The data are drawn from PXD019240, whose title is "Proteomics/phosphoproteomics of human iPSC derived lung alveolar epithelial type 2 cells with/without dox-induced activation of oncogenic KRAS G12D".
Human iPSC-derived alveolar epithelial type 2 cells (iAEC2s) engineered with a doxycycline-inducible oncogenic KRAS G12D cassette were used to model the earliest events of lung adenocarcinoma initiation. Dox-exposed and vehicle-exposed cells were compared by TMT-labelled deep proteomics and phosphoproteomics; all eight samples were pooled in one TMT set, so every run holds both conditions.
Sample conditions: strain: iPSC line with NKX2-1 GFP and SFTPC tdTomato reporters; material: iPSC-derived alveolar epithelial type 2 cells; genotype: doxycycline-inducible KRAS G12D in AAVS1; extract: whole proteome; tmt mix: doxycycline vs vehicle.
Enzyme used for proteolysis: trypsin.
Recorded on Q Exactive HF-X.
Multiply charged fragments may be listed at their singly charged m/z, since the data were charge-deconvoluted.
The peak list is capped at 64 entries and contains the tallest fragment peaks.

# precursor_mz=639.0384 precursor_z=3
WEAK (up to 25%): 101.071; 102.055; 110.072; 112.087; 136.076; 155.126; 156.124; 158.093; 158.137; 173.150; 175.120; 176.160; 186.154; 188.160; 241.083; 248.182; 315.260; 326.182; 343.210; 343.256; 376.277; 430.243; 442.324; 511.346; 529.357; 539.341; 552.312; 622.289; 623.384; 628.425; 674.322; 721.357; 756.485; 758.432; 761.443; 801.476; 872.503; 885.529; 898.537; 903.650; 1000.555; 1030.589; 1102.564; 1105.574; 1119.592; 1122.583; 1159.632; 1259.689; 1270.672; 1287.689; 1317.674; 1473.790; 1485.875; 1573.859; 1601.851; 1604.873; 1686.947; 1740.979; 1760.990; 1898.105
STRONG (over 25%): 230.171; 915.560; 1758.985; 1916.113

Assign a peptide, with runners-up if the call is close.
[TMT6plex]-LVSVQEDAGK[TMT6plex]SPAR (99%)

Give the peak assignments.
101.071 (imm(Q)), 102.055 (imm(E)), 112.087 (imm(R-NH3)), 158.093 (y1-NH3), 175.120 (y1), 230.171 (tag ion), 315.260 (a1), 326.182 (y3-NH3), 343.210 (y3), 343.256 (b1), 430.243 (y4), 442.324 (b2), 511.346 (b3-H2O), 529.357 (b3), 628.425 (b4), 756.485 (b5), 885.529 (b6), 898.537 (y7-NH3), 915.560 (y7), 1000.555 (b7), 1030.589 (y8), 1159.632 (y9), 1270.672 (y10-NH3), 1287.689 (y10), 1473.790 (y12), 1485.875 (b10)